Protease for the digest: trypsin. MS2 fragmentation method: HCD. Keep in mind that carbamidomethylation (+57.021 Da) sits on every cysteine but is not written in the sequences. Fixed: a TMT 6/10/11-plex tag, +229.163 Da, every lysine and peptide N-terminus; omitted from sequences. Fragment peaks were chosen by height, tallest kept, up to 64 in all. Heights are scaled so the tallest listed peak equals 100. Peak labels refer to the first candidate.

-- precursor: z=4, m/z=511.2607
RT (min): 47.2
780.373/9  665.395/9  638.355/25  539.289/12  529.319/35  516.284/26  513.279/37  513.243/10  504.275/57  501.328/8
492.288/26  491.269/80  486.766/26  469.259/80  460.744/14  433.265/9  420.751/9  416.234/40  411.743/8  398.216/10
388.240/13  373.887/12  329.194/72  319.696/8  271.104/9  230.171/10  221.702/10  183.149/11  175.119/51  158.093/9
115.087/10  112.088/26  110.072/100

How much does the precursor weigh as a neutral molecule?
In daltons, 2041.014, from (m/z − 1.00728) × 4.

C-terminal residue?
R, that is, arginine.

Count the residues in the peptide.
16 residues.

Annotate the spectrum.
y1 +R	175.119
y3 +PG	329.194
b2 +GE	416.234
b3 +L	529.319
b5^2 +HR	411.743
b6^2 +D	469.259
b10^2	638.355
b12^3 +RD	516.284
y1-NH3	158.093
y5-H3PO4	513.243
y10-H3PO4^2	504.275
b6-NH3^2	460.744
a2	388.240
a3	501.328
prec-H3PO4^4	486.766
immonium H	110.072
immonium R-NH3	112.088
cleaved tag	230.171

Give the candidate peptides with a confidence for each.
* GELHRDPLGARDS(+79.97)PGR (99%)

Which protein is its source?
IQ motif and SEC7 domain-containing protein 2 (Iqsec2, Q5DU25), residues 70 to 85.

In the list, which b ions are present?
b2, b3, b5, b6, b10 and b12.

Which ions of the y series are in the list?
y1 and y3.